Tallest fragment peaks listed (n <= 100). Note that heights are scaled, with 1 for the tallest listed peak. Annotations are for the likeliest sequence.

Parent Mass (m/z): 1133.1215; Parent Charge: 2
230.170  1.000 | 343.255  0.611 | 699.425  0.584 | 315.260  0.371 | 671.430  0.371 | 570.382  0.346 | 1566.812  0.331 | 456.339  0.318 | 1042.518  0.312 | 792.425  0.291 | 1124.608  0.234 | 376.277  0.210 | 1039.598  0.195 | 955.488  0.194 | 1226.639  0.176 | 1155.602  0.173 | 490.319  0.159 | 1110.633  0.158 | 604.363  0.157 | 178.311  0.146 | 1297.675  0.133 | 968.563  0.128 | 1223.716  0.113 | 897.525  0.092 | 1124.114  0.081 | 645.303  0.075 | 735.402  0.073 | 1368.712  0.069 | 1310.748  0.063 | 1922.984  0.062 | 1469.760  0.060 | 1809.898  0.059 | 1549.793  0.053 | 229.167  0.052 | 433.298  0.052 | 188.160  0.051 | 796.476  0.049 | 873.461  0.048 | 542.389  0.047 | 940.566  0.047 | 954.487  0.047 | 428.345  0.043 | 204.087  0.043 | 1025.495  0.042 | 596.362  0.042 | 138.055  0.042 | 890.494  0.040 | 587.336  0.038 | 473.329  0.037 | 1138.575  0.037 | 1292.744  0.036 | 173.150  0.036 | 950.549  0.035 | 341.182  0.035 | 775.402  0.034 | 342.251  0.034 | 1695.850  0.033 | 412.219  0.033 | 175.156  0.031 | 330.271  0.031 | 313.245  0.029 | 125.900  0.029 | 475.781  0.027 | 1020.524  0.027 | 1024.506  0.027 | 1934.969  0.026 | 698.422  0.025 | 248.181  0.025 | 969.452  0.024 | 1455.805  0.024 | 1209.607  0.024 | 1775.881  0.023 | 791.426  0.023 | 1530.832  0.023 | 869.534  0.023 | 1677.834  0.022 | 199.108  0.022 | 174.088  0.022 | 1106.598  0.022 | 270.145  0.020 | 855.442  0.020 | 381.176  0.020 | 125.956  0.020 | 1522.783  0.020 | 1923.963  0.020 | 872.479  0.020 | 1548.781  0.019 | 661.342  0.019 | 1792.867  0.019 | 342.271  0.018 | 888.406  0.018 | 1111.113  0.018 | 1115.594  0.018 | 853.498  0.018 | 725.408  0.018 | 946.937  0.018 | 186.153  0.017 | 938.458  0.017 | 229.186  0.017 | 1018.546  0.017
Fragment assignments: 199.11 internal PT | 230.17 intact tag | 270.15 internal PTA | 315.26 a1 | 341.18 internal PTAA | 343.26 b1 | 376.28 y1 | 412.22 internal PTAAA | 428.35 a2 | 456.34 b2 | 490.32 y2 | 542.39 a3 | 570.38 b3 | 587.34 y3-17 | 604.36 y3 | 671.43 a4 | 699.43 b4 | 735.40 y4 | 775.40 y5-17 | 792.43 y5 | 796.48 b5 | 869.53 a6 | 897.53 b6 | 938.46 y6-17 | 940.57 a7 | 950.55 b7-18 | 955.49 y6 | 968.56 b7 | 1024.51 y7-18 | 1025.50 y7-17 | 1039.60 b8 | 1042.52 y7 | 1110.63 b9 | 1124.11 parent-18^2+ | 1124.61 parent-17^2+ | 1138.58 y8-17 | 1155.60 y8 | 1209.61 y9-17 | 1223.72 b10 | 1226.64 y9 | 1292.74 b11-18 | 1297.68 y10 | 1310.75 b11 | 1368.71 y11 | 1455.81 b12-18 | 1469.76 y12 | 1530.83 b13 | 1549.79 y13-17 | 1566.81 y13 | 1677.83 y14-18 | 1695.85 y14 | 1792.87 y15-17 | 1809.90 y15 | 1922.98 y16
Possible peptides:
1. [+229.1629]-IINEPTAAALSYGMNNK[+229.1629] | very high, 99%
Mods: a TMT 6/10/11-plex tag on the N-terminus and a TMT 6/10/11-plex tag on K17; Formula: C94[13C]8H167N23[15N]2O30S; Intensity explained: 85%; Backbone bonds with an ion: 16 of 16; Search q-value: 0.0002; Measured neutral mass: 2264.228 Da; Order not fixed by the main ion series: none

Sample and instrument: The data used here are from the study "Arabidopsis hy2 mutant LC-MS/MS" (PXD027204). Taxonomy: Arabidopsis thaliana. Conditions of this sample: strain: Col-4; material: seedlings; genotype: wild type; medium: half-strength Murashige and Skoog, 1% sucrose, agar; fraction: 5. The enzyme used for digestion was trypsin. Setup: Orbitrap Fusion Lumos, HCD.